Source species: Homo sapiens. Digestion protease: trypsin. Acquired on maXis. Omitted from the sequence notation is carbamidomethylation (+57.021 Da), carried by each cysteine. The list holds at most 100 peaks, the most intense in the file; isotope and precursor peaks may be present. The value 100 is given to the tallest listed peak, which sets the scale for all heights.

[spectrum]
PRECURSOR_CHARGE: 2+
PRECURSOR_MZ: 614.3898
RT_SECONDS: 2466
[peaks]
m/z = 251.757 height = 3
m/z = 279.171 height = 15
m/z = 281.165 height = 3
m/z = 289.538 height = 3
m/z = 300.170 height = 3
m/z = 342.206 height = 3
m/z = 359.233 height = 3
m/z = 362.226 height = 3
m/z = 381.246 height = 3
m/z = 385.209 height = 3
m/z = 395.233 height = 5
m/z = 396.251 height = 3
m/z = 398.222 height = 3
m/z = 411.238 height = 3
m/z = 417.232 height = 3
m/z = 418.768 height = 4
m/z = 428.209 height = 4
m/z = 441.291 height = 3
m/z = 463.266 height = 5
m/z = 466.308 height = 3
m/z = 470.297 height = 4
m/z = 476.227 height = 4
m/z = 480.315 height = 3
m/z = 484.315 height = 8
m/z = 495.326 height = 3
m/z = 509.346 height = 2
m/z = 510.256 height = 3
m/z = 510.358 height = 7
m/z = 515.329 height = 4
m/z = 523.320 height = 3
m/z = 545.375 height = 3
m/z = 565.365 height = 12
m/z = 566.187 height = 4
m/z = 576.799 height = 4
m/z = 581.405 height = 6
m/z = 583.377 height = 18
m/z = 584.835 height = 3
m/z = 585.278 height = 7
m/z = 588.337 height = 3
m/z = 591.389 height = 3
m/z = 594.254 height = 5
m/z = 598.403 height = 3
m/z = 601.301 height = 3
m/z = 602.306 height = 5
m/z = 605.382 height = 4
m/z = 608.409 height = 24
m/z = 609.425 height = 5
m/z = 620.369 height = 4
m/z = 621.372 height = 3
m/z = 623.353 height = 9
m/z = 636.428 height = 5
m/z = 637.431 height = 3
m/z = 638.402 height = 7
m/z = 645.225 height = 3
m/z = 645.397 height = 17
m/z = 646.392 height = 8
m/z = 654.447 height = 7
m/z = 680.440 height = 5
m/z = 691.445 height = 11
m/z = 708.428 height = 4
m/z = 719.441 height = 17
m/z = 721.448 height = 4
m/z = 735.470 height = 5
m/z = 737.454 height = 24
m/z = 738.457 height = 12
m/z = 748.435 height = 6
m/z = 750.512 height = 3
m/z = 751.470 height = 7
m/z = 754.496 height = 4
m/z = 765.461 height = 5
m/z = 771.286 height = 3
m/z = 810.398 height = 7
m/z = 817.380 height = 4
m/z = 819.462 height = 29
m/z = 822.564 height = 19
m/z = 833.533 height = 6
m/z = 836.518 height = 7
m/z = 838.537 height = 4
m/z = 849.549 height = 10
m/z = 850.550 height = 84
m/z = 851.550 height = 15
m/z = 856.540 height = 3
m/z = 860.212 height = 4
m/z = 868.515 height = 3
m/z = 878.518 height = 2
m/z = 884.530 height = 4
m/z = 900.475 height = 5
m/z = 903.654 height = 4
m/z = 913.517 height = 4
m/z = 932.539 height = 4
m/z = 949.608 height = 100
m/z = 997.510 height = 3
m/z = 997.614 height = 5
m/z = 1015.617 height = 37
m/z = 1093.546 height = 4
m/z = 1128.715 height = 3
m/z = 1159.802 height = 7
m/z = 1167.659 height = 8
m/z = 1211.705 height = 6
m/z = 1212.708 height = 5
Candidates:
- VLEKLPGLVFL, 99%
Calculated mass: 1226.7638 Da
Precursor error: +1.0 ppm
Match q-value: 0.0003
Taxon: Homo sapiens
Termini: one end was not made by the enzyme
Residues whose order the peaks leave open: F10-L11
Fragment assignments:
949.608 → b9
850.550 → b8
1015.617 → y9
737.454 → b7
583.377 → b5
645.397 → y6
719.441 → b7-H2O
279.171 → y2
851.550 → b8 iso1
565.365 → b5-H2O
738.457 → b7 iso1
484.315 → LEKL internal
680.440 → b6
997.614 → y9-H2O
470.297 → b4
605.382 → precursor-H2O 2+
466.308 → b9-H2O 2+
342.206 → b3
1128.715 → y10